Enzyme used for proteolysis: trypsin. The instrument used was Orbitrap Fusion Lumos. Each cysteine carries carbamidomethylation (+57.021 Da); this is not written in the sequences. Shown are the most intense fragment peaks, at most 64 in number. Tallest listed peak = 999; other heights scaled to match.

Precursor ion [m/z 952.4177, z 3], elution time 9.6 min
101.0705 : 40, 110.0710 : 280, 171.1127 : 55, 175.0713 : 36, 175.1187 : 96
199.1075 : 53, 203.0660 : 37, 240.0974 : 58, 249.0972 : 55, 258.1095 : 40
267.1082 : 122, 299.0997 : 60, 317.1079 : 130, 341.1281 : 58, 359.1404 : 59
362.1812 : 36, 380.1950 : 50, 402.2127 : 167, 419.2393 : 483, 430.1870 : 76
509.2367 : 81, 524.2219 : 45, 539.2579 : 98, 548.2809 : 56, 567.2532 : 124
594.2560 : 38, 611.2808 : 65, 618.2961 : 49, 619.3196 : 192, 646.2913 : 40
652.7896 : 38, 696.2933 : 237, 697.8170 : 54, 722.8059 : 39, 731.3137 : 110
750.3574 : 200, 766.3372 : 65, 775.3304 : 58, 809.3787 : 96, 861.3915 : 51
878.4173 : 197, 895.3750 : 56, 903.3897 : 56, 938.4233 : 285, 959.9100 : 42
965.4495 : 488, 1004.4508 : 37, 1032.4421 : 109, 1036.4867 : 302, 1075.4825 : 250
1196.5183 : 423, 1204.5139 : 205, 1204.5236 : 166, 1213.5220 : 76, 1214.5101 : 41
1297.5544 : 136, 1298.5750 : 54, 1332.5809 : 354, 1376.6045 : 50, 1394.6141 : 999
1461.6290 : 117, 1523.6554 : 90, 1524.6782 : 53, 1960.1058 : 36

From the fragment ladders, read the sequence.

The neutral mass is 2854.231 Da for the 3+ precursor at m/z 952.4177.

y ions, from the C-terminus, starting at water plus a proton (19.018):
y1 175.1187: +156.1009 = R
y3 419.2393: +244.1206 = perhaps F + P, or L/I + M (order unknown)
y4 548.2809: +129.0416 = E
y5 619.3196: +71.0387 = A
y6 750.3574: +131.0378 = M
y7 878.4173: +128.0599 = Q
y8 965.4495: +87.0322 = S
y9 1036.4867: +71.0372 = A
y10 1196.5183: +160.0316 = C(+57.02)
y11 1297.5544: +101.0361 = T
y12 1394.6141: +97.0597 = P
y13 1523.6554: +129.0413 = E
Between the last y ion and the whole peptide (MH+): 1331.58 = an unread stretch

b ions, from the N-terminus, starting at a proton (1.007):
b2 203.0660: +202.0587 = perhaps A + M, or D + S (order unknown)
b3 317.1079: +114.0419 = N
b4 430.1870: +113.0791 = L/I
b5 567.2532: +137.0662 = H
b6 696.2933: +129.0401 = E
b7 809.3787: +113.0854 = L/I
b8 938.4233: +129.0446 = E
b9 1075.4825: +137.0592 = H
b10 1204.5236: +129.0411 = E
b11 1332.5809: +128.0573 = Q
b12 1461.6290: +129.0481 = E

Result: <gap 202.0587>NLHELEHEQEPTCASQMAE<gap 244.1206>R, incomplete where a mass is shown. Any L could be I.

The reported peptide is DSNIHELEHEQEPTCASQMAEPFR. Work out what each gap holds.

202.0587: DS, 202.059 by calculation
244.1206: PF, 244.121 by calculation
The whole peptide comes to 2854.229 Da, against 2854.231 measured.

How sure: high, 99%
Interpreted peaks: 101.0705 [imm Q], 110.0710 [imm H], 171.1127 [internal-PT-CO], 175.0713 [a2+], 175.1187 [y1+], 199.1075 [internal-PT], 203.0660 [b2+], 240.0974 [internal-EQ-H2O], 249.0972 [internal-HE-H2O], 258.1095 [internal-EQ], 267.1082 [internal-HE], 299.0997 [b3-H2O+], 317.1079 [b3+], 341.1281 [internal-PTC-H2O], 359.1404 [internal-PTC], 362.1812 [internal-IHE-H2O], 380.1950 [internal-IHE], 402.2127 [y3-NH3+], 419.2393 [y3+], 430.1870 [b4+], 509.2367 [internal-HELE], 539.2579 [a5+], 548.2809 [y4+], 567.2532 [b5+], 594.2560 [b10-NH3++], 619.3196 [y5+], 696.2933 [b6+], 697.8170 [y12++], 722.8059 [b12-NH3++], 731.3137 [b12++], 750.3574 [y6+], 809.3787 [b7+], 861.3915 [y7-NH3+], 878.4173 [y7+], 938.4233 [b8+], 965.4495 [y8+], 1036.4867 [y9+], 1075.4825 [b9+], 1196.5183 [y10+], 1204.5236 [b10+], 1213.5220 [y20++], 1297.5544 [y11+], 1332.5809 [b11+], 1376.6045 [y12-H2O+], 1394.6141 [y12+], 1461.6290 [b12+], 1523.6554 [y13+]